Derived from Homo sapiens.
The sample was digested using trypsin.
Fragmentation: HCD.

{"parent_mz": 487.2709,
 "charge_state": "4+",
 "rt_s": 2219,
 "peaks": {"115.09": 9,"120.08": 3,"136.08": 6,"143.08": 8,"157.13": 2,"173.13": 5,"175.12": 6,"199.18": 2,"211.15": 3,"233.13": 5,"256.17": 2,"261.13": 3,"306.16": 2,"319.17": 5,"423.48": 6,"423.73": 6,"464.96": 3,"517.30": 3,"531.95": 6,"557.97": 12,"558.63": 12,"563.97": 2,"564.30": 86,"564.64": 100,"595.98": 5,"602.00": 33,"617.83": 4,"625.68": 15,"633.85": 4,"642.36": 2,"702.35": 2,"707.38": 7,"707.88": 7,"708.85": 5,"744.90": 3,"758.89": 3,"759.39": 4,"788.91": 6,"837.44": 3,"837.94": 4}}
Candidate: AALPYFPRRYGAHASLR, probability 90%
Chemical formula: C90H136N28O21
Error: +5.6 ppm
Bond coverage: 6 of 16
Neutral mass: 1945.054 Da
Assignments:
115.09 → a2
120.08 → imm. F
136.08 → imm. Y
143.08 → b2
175.12 → y1
211.15 → LP internal
233.13 → PY-CO internal
256.17 → b3
261.13 → PY internal
319.17 → y6-NH3++
423.48 → y14++++
423.73 → y14++++ isotope
531.95 → y13+++
564.30 → y14+++
564.64 → y14+++ isotope
602.00 → y15+++
625.68 → y16+++
633.85 → y11-NH3++
642.36 → y11++
707.38 → y12-NH3++
707.88 → y12-NH3++ isotope
788.91 → y13-NH3++
837.44 → y14-NH3++
837.94 → y14-NH3++ isotope